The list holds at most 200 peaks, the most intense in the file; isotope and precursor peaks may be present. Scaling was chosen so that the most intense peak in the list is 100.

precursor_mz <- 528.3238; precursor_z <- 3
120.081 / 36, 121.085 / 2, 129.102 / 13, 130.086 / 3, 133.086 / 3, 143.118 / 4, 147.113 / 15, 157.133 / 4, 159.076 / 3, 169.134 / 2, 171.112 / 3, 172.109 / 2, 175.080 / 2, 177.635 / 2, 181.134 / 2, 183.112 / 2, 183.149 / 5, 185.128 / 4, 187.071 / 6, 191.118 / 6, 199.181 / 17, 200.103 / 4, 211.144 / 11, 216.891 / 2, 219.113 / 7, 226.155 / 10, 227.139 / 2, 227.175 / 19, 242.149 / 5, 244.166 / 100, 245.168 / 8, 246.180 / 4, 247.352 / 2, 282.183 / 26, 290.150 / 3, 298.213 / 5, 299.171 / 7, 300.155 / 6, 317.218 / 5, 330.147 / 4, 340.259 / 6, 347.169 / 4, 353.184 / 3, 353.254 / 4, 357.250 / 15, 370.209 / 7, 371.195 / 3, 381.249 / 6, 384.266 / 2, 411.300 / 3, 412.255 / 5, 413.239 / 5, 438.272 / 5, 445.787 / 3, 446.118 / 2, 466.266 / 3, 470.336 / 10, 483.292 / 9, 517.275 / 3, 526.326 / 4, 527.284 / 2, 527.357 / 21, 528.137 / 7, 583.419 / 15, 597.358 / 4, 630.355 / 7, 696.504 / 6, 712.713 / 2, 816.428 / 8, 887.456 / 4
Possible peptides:
* LGIQAFADALLIIPK (99%)
Elemental formula: C76H127N17O19; Mass error: +0.1 ppm; Explained intensity: 77%; Protein: T-complex protein 1 subunit zeta-2 (Cct6b, Q61390); Location: 435-449; Taxon: Mus musculus; Neutral mass: 1581.950 Da
What each peak is:
imm F 120.081
imm F M+1 121.085
y1-H2O 129.102
y1-NH3 130.086
a2 143.118
y1 147.113
internal AL-CO 157.133
internal AD-CO 159.076
b2 171.112
internal QA-CO 172.109
internal IP-CO 183.149
internal AL 185.128
internal AD 187.071
internal AF-CO 191.118
internal LL-CO 199.181
internal QA 200.103
internal IP 211.144
internal AF 219.113
y2-H2O 226.155
y2-NH3 227.139
internal LL 227.175
internal IQ 242.149
y2 244.166
y2 M+1 245.168
internal AFA 290.150
internal ALL 298.213
internal GIQ 299.171
internal DAL 300.155
internal LLI 340.259
internal QAF 347.169
y3 357.250
internal GIQA 370.209
internal ADAL 371.195
y7^2+ 384.266
internal ALLI 411.300
b4 412.255
internal DALL 413.239
b5-NH3 466.266
y4 470.336
b5 483.292
y5 583.419
b6 630.355
y6 696.504
b8 816.428
b9 887.456

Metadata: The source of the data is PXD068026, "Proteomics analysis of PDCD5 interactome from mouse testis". The sample was prepared from Mus musculus. The peptides come from proteins digested with trypsin. The peptides were measured on Q Exactive Plus. Fragments with a clear isotope pattern were recalculated as singly charged ions.